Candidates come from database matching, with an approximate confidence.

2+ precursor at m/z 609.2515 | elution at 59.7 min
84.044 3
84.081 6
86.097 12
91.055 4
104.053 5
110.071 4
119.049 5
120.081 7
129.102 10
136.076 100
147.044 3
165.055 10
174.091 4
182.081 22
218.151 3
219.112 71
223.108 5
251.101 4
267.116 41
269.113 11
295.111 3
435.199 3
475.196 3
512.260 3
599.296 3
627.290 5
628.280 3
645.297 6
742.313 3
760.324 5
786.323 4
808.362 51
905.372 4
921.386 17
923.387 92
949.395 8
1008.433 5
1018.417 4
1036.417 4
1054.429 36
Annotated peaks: 182.081 = y1, 269.113 = y2, 645.297 = y5, 808.362 = y6, 923.387 = y7, 1054.429 = y8, 295.111 = b2, 786.323 = b6, 949.395 = b7, 475.196 = b7^2, 1036.417 = b8, 251.101 = y2-18, 627.290 = y5-18, 905.372 = y7-18, 1018.417 = b8-18, 267.116 = a2, 921.386 = a7, 435.199 = internal DYR, 104.053 = imm M, 136.076 = imm Y
Call: YMDYRGYSY
Confidence in the match: near certain, 99%
Elemental formula: C56H72N12O17S; Calculated mass: 1216.4859 Da; Mass error: +2.1 ppm; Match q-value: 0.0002; Protein: Chromodomain-helicase-DNA-binding protein 1-like (CHD1L, Q86WJ1); Protein positions: 382-390; Observed mass: 1216.488 Da; Order taken from the database: R5-G6

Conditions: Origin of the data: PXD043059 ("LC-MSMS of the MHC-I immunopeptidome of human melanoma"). This one is from Homo sapiens. No protease digestion was performed before the peptides were measured. Source instrument: orbitrap.